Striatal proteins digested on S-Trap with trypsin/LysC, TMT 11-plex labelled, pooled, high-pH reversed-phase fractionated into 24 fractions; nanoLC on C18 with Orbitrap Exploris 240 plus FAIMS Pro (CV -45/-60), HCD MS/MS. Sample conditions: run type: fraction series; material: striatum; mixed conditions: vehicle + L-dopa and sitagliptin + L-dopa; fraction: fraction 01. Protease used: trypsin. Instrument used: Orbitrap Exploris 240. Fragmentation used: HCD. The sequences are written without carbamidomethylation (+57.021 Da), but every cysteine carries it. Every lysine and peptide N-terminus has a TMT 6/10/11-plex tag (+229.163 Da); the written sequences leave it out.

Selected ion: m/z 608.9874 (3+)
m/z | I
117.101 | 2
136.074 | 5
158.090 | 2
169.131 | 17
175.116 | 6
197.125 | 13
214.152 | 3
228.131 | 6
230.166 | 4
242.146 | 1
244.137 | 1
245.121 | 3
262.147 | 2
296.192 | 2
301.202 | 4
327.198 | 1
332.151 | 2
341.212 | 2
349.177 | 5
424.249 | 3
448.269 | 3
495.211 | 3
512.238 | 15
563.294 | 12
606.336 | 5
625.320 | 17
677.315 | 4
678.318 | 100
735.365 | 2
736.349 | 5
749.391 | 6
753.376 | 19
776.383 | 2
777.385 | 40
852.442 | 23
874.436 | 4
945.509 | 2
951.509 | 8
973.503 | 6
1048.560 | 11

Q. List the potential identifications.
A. {"AFDDVPVVQIYSSR": "confident"}

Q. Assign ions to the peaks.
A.
* 175.116 = y1
* 262.147 = y2
* 349.177 = y3
* 512.238 = y4
* 625.320 = y5
* 753.376 = y6
* 852.442 = y7
* 951.509 = y8
* 1048.560 = y9
* 301.202 = b1
* 448.269 = b2
* 563.294 = b3
* 678.318 = b4
* 777.385 = b5
* 874.436 = b6
* 973.503 = b7
* 158.090 = y1-NH3
* 244.137 = y2-H2O
* 245.121 = y2-NH3
* 332.151 = y3-NH3
* 495.211 = y4-NH3
* 735.365 = y6-H2O
* 736.349 = y6-NH3
* 749.391 = a5
* 945.509 = a7
* 169.131 = int. VP-CO
* 197.125 = int. VP
* 214.152 = int. QI-CO
* 228.131 = int. VQ
* 242.146 = int. QI
* 296.192 = int. VPV
* 327.198 = int. VVQ
* 341.212 = int. VQI
* 424.249 = int. PVVQ
* 136.074 = imm Y
* 230.166 = tag ion

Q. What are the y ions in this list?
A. y1, y2, y3, y4, y5, y6, y7, y8 and y9.

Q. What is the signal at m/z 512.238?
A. The annotation at m/z 512.238 is y4, which stands for the last 4 residues (YSSR), charge 1+.

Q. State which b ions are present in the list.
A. b1, b2, b3, b4, b5, b6 and b7.

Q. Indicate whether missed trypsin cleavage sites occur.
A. No missed sites.